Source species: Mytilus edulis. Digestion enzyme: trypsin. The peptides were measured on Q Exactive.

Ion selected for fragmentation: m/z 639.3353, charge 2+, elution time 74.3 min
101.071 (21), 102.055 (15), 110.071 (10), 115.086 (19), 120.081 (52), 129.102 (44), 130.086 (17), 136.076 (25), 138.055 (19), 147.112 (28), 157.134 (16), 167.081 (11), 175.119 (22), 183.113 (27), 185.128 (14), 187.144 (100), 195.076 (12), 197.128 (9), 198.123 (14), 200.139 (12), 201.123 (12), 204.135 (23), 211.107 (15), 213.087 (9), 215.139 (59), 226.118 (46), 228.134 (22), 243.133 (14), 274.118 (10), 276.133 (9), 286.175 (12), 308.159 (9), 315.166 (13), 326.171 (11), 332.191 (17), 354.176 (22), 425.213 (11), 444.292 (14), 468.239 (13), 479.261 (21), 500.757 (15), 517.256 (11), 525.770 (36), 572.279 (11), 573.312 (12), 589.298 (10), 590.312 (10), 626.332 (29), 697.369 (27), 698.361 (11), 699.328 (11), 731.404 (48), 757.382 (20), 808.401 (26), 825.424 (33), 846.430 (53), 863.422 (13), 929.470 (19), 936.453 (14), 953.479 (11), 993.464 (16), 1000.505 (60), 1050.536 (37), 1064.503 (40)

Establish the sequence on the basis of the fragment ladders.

The precursor at m/z 639.3353, charge 2+, has a neutral mass of 1276.656 Da.

y-ion series, C-terminus onward, starting at 19.018 (water plus a proton):
y1 147.112: +128.094 = K
y2 204.135: +57.023 = G
y3 332.191: +128.056 = Q
y4 479.261: +147.070 = F
y5 626.332: +147.071 = F
y6 697.369: +71.037 = A
y7 825.424: +128.055 = Q
y8 953.479: +128.055 = Q
y9 1050.536: +97.057 = P
MH+ - last y ion: 227.13 = a gap that may be A + R, or L/I + N, or Q + V (this step gives no order)

Reading, N- to C-terminus: (227.13 Da)PQQAFFQGK (unresolved stretches are given as masses).

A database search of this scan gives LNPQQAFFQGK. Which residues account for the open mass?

Gap 227.13 -> LN (227.127)
Its calculated mass is 1276.656 Da, and the precursor gives 1276.656.

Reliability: 0.99
Peak identities:
mz,ion
101.071,imm(Q)
120.081,imm(F)
129.102,y1-H2O
130.086,y1-NH3
147.112,y1
200.139,a2
204.135,y2
211.107,b2-NH3
228.134,b2
308.159,b3-NH3
315.166,y3-NH3
332.191,y3
354.176,int PQQ
425.213,int PQQA
479.261,y4
517.256,y9-NH3²⁺
525.770,y9²⁺
572.279,int PQQAF
626.332,y5
697.369,y6
808.401,y7-NH3
825.424,y7
936.453,y8-NH3
953.479,y8
1050.536,y9